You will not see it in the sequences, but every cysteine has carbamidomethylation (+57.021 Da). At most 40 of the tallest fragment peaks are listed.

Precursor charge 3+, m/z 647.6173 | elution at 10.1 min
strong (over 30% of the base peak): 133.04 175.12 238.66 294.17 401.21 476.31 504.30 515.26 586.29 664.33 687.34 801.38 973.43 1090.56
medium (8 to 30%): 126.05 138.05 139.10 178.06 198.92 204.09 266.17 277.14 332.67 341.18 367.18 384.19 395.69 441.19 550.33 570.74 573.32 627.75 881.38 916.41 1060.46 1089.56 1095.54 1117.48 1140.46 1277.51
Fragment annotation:
294.17,b2
401.21,y3
586.29,y5
504.30,b4
515.26,y4
973.43,y9
801.38,y7
687.34,y6
664.33,b5
175.12,y1
133.04,imm C(cam)
476.31,a4
1117.48,y11
384.19,y3-NH3
916.41,y8
1060.46,y10
332.67,b5²⁺
1277.51,y12
1140.46,b10
627.75,b11²⁺
881.38,b7
570.74,b10²⁺
277.14,b2-NH3
266.17,a2
441.19,b7²⁺
Proposed sequence: RHPLCCGSGDNTANPER (0.99)
Modifications: only the fixed ones | Molecular formula: C75H121N29O28S2 | Monoisotopic mass: 1939.8377 Da | Share of listed intensity explained: 73% | Bonds covered: 13 of 16 | Source protein: R3H domain-containing protein 1 (R3HDM1, Q15032)

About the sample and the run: Species of origin: Homo sapiens. Experimental condition: strain: HEK293; material: cells; extract: total proteome; method: SILAC labelling; fraction: 01. Cleaved with trypsin. The fragmentation method was HCD.